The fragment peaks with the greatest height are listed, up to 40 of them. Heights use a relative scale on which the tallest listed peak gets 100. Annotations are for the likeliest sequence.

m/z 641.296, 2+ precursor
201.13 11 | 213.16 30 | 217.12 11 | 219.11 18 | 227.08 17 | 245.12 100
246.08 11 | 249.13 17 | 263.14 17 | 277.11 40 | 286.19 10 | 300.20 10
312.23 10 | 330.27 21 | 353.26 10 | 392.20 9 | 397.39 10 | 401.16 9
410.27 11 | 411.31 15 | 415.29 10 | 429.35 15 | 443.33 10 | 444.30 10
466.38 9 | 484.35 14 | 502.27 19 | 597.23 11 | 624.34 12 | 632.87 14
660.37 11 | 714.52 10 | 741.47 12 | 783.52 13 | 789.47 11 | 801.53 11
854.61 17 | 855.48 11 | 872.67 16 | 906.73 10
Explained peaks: 213.16 (b2); 245.12 (y2-H2O); 263.14 (y2); 300.20 (b3); 392.20 (y3-H2O); 410.27 (y3); 411.31 (b4-H2O); 429.35 (b4); 714.52 (b7); 783.52 (b8-H2O); 801.53 (b8); 854.61 (b9-H2O); 855.48 (b9-H2O iso1); 872.67 (b9)
Rank 1: VISELGDSAFED 0.99
Modifications: none
Formula: C55H84N12O23
Intensity explained: 45%
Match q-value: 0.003
Precursor neutral mass: 1280.577 Da
Specificity: one end was not made by the enzyme
Residues whose order the peaks leave open: V1-I2, L5-D7, E11-D12

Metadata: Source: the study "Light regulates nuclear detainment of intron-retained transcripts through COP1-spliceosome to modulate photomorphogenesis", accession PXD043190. Species: Arabidopsis thaliana. Sample details: genotype: DCS4 overexpression (Flag tag); treatment: immunoprecipitation bait DCS4 (Flag tag). The protease here was trypsin. Acquired on Orbitrap Fusion with HCD. Fragment masses are of low resolution, good to about 0.5 m/z.